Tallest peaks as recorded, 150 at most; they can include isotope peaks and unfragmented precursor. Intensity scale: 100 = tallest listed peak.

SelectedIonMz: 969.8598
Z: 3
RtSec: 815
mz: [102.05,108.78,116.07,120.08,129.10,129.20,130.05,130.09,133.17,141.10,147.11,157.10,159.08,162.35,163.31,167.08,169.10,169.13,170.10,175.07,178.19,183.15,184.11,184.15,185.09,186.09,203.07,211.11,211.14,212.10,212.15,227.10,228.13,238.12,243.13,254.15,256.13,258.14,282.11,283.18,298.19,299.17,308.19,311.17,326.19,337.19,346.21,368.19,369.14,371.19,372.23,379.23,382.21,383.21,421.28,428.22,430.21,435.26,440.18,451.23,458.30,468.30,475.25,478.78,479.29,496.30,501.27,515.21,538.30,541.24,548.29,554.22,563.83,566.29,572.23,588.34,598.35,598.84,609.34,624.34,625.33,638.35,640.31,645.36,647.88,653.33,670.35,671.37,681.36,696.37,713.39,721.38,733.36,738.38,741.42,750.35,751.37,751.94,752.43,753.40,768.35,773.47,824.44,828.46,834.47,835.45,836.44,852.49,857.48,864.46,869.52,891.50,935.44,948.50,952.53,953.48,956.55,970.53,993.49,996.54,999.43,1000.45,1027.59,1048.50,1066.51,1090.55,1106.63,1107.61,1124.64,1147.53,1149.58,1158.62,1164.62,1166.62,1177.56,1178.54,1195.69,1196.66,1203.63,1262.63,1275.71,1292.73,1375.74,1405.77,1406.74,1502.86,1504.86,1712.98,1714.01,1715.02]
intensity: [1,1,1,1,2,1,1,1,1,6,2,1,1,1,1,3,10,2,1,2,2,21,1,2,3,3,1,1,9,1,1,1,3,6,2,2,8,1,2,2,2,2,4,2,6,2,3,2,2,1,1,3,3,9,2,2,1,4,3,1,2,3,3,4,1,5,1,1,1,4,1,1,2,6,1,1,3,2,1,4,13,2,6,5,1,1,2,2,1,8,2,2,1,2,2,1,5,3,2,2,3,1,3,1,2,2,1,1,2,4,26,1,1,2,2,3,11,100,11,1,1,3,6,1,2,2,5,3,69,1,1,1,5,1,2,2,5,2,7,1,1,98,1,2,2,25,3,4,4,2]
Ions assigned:
y1 +K: 147.11
y4 +PTL: 458.30
y8: 869.52
y8^2+: 435.26
y9 +S: 956.55
y9^2+: 478.78
y10 +A: 1027.59
y11 +P: 1124.64
y12 +A: 1195.69
y12^2+: 598.35
y13 +P: 1292.73
y15 +PI: 1502.86
y15^2+: 751.94
y17 +PI: 1712.98
b2 +DS: 203.07
b6: 515.21
b7 +G: 572.23
b9 +PV: 768.35
b12 +GQL: 1066.51
y1-H2O: 129.10
y1-NH3: 130.09
y8-NH3: 852.49
y11-H2O: 1106.63
y11-NH3: 1107.61
y13-NH3: 1275.71
y13-NH3^2+: 638.35
b3-H2O: 282.11
b4-H2O: 369.14
b5-H2O: 440.18
b7-H2O: 554.22
b9-H2O: 750.35
b12-H2O: 1048.50
b13-H2O: 1177.56
b13-NH3: 1178.54
a2: 175.07
int PA-CO: 141.10
int VG: 157.10
int SA: 159.08
int SP-H2O: 167.08
int PA: 169.10
int PI-CO: 183.15
int SP: 185.09
int GQ: 186.09
int PI: 211.14
int GGP: 212.10
int EP: 227.10
int PSA-H2O: 238.12
int LE: 243.13
int PSA: 256.13
int GQL: 299.17
int PIP: 308.19
int GGPV: 311.17
int PAPA: 337.19
int QLE: 371.19
int PIPA: 379.23
int PVGQ: 382.21
int PIPI: 421.28
int GQLE: 428.22
int RPTL: 468.30
int PVGQLE: 624.34
imm(E): 102.05
int PA isotope: 170.10
int PI-CO isotope: 184.15
int PI isotope: 212.15
y12^2+ isotope: 598.84
Proposed peptide: DSPSAGGPVGQLEPIPIPAPASPGTRPTLK
Estimated probability: 90%
Modifications: none
Molecular formula: C129H211N35O41
Calculated monoisotopic mass: 2906.5502 Da
Order taken from the database: D1-S2, P3-G6, P8-V9, G10-L12, P14-I15, P16-I17, P23-R26, P27-L29

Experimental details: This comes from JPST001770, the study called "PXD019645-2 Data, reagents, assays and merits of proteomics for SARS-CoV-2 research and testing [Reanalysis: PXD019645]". Proteins were subjected to digestion with trypsin. What were the spectra measured on? Orbitrap Fusion Lumos.